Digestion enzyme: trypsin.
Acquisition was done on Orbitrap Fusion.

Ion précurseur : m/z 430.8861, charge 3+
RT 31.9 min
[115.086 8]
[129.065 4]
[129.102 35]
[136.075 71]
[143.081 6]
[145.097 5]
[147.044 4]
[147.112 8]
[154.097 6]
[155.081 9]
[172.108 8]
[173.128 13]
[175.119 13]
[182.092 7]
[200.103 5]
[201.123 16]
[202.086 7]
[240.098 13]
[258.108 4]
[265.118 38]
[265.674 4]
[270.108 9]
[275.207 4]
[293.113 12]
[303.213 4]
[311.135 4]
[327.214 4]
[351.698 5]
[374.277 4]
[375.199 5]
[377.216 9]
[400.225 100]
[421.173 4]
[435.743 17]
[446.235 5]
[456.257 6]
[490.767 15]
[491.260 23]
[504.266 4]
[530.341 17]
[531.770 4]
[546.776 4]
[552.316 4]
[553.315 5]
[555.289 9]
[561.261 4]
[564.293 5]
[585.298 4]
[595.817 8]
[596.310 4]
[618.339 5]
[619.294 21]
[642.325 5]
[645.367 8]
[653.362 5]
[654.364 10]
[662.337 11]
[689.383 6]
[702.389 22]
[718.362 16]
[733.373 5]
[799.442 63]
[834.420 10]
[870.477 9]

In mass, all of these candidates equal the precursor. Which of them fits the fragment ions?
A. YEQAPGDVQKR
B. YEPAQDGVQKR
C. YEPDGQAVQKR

Candidate A, YEQAPGDVQKR.

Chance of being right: 99%
Interpreted peaks:
y1: 175.119
y2: 303.213
y4: 530.341
y4^2: 265.674
y5: 645.367
y6: 702.389
y6^2: 351.698
y7: 799.442
y7^2: 400.225
y8: 870.477
y8^2: 435.743
y10^2: 564.293
b2: 293.113
b3: 421.173
y9-H2O^2: 490.767
y9-NH3^2: 491.260
y10-H2O^2: 555.289
a2: 265.118
int(PG): 155.081
int(QA-CO): 172.108
int(QA): 200.103
int(EQ-H2O): 240.098
int(EQ): 258.108
int(PGD): 270.108
immonium Y: 136.075